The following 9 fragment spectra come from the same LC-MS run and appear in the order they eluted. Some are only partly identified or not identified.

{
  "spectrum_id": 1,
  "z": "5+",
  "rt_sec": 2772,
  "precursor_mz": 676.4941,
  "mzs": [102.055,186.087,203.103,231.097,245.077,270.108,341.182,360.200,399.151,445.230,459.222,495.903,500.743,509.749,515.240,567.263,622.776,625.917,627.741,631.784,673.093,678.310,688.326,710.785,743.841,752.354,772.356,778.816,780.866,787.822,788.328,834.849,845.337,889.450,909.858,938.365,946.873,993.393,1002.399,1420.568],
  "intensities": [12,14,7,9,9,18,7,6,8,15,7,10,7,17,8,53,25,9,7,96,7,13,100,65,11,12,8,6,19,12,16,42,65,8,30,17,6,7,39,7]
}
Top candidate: TEC(cam)EGKREDEGEPGDEGQLEDEGSQEKQGR
Confidence in the match: 90%
Error: +4.6 ppm
Explained peaks:
- y3 +QGR, 360.20
- y8, 889.45
- y8^2, 445.23
- y9^2 +E, 509.75
- y10^2 +D, 567.26
- y11^2 +E, 631.78
- y12^2 +L, 688.33
- y12^3, 459.22
- y13^2 +Q, 752.35
- y14^2 +G, 780.87
- b2 +TE, 231.10
- b12, 1420.57
- b12^2, 710.79
- b14^2 +PG, 787.82
- b15^2 +D, 845.34
- b16^2 +E, 909.86
- b17^2 +G, 938.37
- b17^3, 625.92
- b18^2 +Q, 1002.40
- y9-18^2, 500.74
- y11-18^2, 622.78
- y13-17^2, 743.84
- y14-17^2, 772.36
- b14-18^2, 778.82
- b18-18^2, 993.39
- a2, 203.10
- int GQ, 186.09
- int ED, 245.08
- int PGD, 270.11
- int EPGD, 399.15
- immonium E, 102.06
- b14^2 isotope, 788.33

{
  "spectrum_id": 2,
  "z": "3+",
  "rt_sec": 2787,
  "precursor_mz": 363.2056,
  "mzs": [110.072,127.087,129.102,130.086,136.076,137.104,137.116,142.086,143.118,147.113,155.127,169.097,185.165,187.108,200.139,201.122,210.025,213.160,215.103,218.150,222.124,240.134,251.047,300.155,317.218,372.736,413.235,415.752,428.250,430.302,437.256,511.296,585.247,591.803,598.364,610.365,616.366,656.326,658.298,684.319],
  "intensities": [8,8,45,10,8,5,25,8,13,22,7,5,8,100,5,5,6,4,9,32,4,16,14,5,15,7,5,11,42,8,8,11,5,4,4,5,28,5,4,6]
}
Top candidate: DVEKGELVAK
Confidence in the match: 99%
Error: +2.6 ppm
Explained peaks:
- y1 +K, 147.11
- y2 +A, 218.15
- y3 +V, 317.22
- y4 +L, 430.30
- y6 +GE, 616.37
- y7^2 +K, 372.74
- y8^2 +E, 437.26
- b2 +DV, 215.10
- b6, 658.30
- y1-18, 129.10
- y1-17, 130.09
- y2-18, 200.14
- y2-17, 201.12
- y8-18^2, 428.25
- a2, 187.11
- int LV-28, 185.17
- int LV, 213.16
- int GEL, 300.16

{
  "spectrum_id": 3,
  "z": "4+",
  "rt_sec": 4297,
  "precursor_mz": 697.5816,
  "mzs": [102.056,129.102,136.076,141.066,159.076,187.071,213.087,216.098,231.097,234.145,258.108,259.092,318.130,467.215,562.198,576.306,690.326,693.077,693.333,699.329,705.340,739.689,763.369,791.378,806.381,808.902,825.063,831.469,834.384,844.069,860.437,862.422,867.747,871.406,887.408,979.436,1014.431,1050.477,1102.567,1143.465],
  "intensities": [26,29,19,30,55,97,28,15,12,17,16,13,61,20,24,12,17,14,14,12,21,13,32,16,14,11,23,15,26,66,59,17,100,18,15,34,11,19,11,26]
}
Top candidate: GEAGGQAEAREN(deam)GEEAKELPGETLESK
Confidence in the match: 80%
Competing matches: GEAGGQ(deam)AEARENGEEAKELPGETLESK, 10%; another sequence or form, 10%
Explained peaks for the first candidate:
- y2 +SK, 234.15
- y8, 860.44
- y10 +EL, 1102.57
- y15^2, 808.90
- y20^3, 739.69
- y23^3 +GQA, 825.06
- y24^3 +G, 844.07
- y25^3 +A, 867.75
- b2 +GE, 187.07
- b3 +A, 258.11
- y1-18, 129.10
- a2, 159.08
- prec-18^4, 693.08
- int ET-18, 213.09
- int ET, 231.10
- int EE, 259.09
- immonium E, 102.06
- prec-18^4 isotope, 693.33

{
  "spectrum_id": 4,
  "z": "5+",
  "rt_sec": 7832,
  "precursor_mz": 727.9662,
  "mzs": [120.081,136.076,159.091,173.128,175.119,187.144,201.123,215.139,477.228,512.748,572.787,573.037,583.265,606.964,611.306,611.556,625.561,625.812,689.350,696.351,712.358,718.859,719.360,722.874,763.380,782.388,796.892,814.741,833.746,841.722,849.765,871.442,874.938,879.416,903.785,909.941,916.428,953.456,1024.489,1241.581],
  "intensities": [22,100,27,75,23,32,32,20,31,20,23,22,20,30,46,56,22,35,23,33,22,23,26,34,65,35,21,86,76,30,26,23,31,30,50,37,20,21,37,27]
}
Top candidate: THC(cam)LALQEALGPGPGPTGDDDYSRAQLLEELRR
Confidence in the match: 90%
Error: +4.1 ppm
Explained peaks:
- y1 +R, 175.12
- y20^3, 763.38
- y21^3 +G, 782.39
- y22^3 +P, 814.74
- y23^3 +G, 833.75
- y24^3 +L, 871.44
- b5, 583.27
- b6 +L, 696.35
- b8 +QE, 953.46
- b8^2, 477.23
- b9 +A, 1024.49
- b9^2, 512.75
- immonium Y, 136.08

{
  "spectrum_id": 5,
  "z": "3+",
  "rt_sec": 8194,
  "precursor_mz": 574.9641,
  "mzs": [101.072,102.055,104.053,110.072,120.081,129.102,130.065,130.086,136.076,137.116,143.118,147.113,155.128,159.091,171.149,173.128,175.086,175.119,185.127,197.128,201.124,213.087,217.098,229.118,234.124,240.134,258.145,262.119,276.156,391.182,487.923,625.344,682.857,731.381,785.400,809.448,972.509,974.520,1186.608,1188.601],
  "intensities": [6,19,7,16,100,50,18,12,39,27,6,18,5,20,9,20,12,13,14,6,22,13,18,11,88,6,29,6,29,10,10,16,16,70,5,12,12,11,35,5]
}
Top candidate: NFPDLDRIVYVN(deam)EK
Confidence in the match: 90%
Error: +4.6 ppm
Explained peaks:
- y1 +K, 147.11
- y2 +E, 276.16
- y3 +N(deam), 391.18
- y10^2, 625.34
- y11^2 +D, 682.86
- y12^2 +P, 731.38
- y12^3, 487.92
- b2 +NF, 262.12
- y1-18, 129.10
- y1-17, 130.09
- y2-18, 258.15
- a2, 234.12
- int DL-28, 201.12
- int PD, 213.09
- int DL, 229.12
- immonium E, 102.06
- immonium F, 120.08
- immonium Y, 136.08

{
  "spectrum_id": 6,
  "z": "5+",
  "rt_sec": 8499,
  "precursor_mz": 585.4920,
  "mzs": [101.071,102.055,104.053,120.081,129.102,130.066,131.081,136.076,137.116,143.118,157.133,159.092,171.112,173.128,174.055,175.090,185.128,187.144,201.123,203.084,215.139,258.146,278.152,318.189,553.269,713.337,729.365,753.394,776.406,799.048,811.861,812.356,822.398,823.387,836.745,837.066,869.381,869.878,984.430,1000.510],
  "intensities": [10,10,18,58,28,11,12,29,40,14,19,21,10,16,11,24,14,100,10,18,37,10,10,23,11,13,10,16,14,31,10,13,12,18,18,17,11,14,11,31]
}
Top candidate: TLMALGSLAVTKNDGHYRGDPN(deam)WFMK
Confidence in the match: 30%
Competing matches: TLMALGSLAVTKN(deam)DGHYRGDPNWFMK, 25%; another sequence or form, 45%
Explained peaks for the first candidate:
- y2 +MK, 278.15
- y6, 823.39
- y13^2, 812.36
- y14^2 +N, 869.38
- b2 +TL, 215.14
- y1-18, 129.10
- a2, 187.14
- a3, 318.19
- int LG-28, 143.12
- int AL-28, 157.13
- int LG, 171.11
- int SL-28, 173.13
- int MA-28, 175.09
- int AL, 185.13
- int SL, 201.12
- int MA, 203.08
- int LGS, 258.15
- immonium M, 104.05
- immonium F, 120.08
- immonium Y, 136.08
- immonium W, 159.09
- y14^2 isotope, 869.88

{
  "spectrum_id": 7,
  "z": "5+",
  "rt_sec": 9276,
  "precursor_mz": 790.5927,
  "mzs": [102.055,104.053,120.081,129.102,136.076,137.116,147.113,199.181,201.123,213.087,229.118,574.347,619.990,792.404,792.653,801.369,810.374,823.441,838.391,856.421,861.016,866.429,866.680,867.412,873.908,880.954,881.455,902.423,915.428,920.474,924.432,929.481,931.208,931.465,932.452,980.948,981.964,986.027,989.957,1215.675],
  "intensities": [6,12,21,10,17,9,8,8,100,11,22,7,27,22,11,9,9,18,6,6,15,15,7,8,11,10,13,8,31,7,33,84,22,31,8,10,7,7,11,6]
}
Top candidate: DIASTPHELYRNDYATMLPDSTEIDQDTINRIIK
Confidence in the match: 90%
Error: +1.5 ppm
Explained peaks:
- y1 +K, 147.11
- y10, 1215.68
- y14^2, 823.44
- y15^2 +D, 880.95
- y16^2 +P, 929.48
- y16^3, 619.99
- y17^2 +L, 986.03
- b2 +DI, 229.12
- b14^2, 838.39
- b15^2 +A, 873.91
- b16^2 +T, 924.43
- b17^2 +M, 989.96
- y1-18, 129.10
- y16-18^2, 920.47
- b16-18^2, 915.43
- b17-18^2, 980.95
- a2, 201.12
- int PD, 213.09
- immonium E, 102.06
- immonium M, 104.05
- immonium Y, 136.08
- y15^2 isotope, 881.46

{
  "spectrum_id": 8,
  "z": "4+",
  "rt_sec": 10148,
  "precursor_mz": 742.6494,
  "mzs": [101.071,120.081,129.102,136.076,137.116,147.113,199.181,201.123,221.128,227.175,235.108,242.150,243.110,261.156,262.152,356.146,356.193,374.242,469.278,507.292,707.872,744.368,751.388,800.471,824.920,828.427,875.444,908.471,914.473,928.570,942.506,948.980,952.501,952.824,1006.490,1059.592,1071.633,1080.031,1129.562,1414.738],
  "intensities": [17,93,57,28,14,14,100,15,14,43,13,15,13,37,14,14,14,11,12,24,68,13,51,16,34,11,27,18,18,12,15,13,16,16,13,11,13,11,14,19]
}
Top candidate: ILQNIKVFDFTFSPEEMKQLNALNK
Confidence in the match: 99%
Error: +3.7 ppm
Explained peaks:
- y1 +K, 147.11
- y2 +N, 261.16
- y3 +L, 374.24
- y7, 800.47
- y8 +K, 928.57
- y9 +M, 1059.59
- y12 +PEE, 1414.74
- y12^2, 707.87
- y13^2 +S, 751.39
- y14^2 +F, 824.92
- y15^2 +T, 875.44
- y16^2 +F, 948.98
- y17^2 +D, 1006.49
- y18^2 +F, 1080.03
- y19^2 +V, 1129.56
- y23^3, 914.47
- b2 +IL, 227.18
- b4 +QN, 469.28
- b9, 1071.63
- y1-18, 129.10
- a2, 199.18
- int FS, 235.11
- int LQ, 242.15
- int QN, 243.11
- int PEE, 356.15
- int LQN, 356.19
- immonium Q, 101.07
- immonium F, 120.08

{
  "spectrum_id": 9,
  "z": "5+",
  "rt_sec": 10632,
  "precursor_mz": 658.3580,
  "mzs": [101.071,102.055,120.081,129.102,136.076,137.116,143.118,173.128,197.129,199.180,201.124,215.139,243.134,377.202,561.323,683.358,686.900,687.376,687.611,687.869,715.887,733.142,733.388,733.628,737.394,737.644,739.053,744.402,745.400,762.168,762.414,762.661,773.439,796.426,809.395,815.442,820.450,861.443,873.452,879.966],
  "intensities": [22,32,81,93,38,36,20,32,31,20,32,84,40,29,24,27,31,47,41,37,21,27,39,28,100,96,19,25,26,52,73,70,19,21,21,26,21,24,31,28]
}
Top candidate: ELVSLKQEQQAFKEAADTERLALQALTEK
Confidence in the match: 90%
Error: +3.9 ppm
Explained peaks:
- y3 +TEK, 377.20
- y5 +AL, 561.32
- y13^2, 744.40
- y15^2 +AA, 815.44
- y16^2 +E, 879.97
- y23^3, 873.45
- b2 +EL, 243.13
- y1-18, 129.10
- a1, 102.06
- a2, 215.14
- immonium Q, 101.07
- immonium F, 120.08

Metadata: The biological material was derived from Homo sapiens. Sample conditions: material: prostate tissue, FFPE radical prostatectomy; extract: whole cell protein extract, FASP digest; method: super-SILAC spike-in, SAX fractionation, Q Exactive. Digestion enzyme: trypsin. The method of fragmentation was HCD.